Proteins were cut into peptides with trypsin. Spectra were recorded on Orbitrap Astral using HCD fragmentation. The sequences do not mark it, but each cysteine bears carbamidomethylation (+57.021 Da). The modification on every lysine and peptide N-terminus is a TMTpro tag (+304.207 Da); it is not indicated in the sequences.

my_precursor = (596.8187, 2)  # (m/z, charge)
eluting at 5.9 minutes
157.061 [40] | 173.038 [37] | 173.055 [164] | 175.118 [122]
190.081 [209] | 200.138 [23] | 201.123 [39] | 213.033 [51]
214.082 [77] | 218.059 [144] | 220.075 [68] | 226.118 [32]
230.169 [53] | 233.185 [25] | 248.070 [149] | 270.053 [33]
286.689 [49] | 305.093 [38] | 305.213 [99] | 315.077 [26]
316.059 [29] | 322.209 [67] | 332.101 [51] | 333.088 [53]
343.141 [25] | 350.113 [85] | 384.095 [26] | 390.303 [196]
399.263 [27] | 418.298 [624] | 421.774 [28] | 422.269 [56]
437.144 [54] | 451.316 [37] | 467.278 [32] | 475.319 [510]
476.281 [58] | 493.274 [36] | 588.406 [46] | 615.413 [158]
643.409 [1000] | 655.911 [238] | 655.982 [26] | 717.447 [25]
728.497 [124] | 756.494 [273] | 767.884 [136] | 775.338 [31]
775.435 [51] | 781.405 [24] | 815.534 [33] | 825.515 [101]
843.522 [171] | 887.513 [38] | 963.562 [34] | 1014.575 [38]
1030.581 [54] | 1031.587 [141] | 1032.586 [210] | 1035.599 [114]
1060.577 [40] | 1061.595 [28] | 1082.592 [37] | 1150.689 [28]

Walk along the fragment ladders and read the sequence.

The 2+ precursor ion, m/z 596.8187, has neutral mass 1191.623 Da.

Reading the y ions from the C-terminus, with water plus a proton (19.018) as the start:
y2 190.081: +171.063 = a mass that would fit G + N
y3 350.113: +160.032 = C(+57.02)
y4 437.144: +87.031 = S
y(n) 775.338: +338.194 = residues left unassigned
Step from the final y ion to the whole peptide (MH+): 417.29 = L/I with the terminal +304.21

b ladder, read from the N-terminal end, beginning with a proton (1.007):
b1 418.298: +417.291 = L/I with the terminal +304.21
b2 475.319: +57.021 = G
b4 643.409: +168.090 = a mass that would fit A + P
b5 756.494: +113.085 = L/I
b6 843.522: +87.028 = S
b8 1060.577: +217.055 = a mass that would fit C(+57.02) + G
Remaining mass between the last b ion and MH+ - H2O: 114.04 = N

Given the precursor mass, the b ion at 1060.577 and the y ion at 190.081 break bonds that are 57.02 apart: G

Reading, N- to C-terminus: LG[168.090]LSCGN (unresolved stretches are given as masses). Read L as L or I.

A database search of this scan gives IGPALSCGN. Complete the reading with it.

168.090 = PA (calculated 168.090)
The peptide's calculated mass is 1191.624 Da.

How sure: firm
Ion assignments: 643.409: b4; 418.298: b1; 475.319: b2; 756.494: b5; 1032.586: a8; 190.081: y2; 390.303: a1; 843.522: b6; 173.055: y2-17; 615.413: a4; 248.070: int SC; 218.059: int CG; 728.497: a5; 825.515: b6-18; 305.213: intact tag; 350.113: y3; 220.075: int SC-28; 437.144: y4; 333.088: y3-17; 332.101: y3-18; 1060.577: b8; 201.123: int LS; 305.093: int SCG; 815.534: a6; 226.118: int GPA; 775.338: y8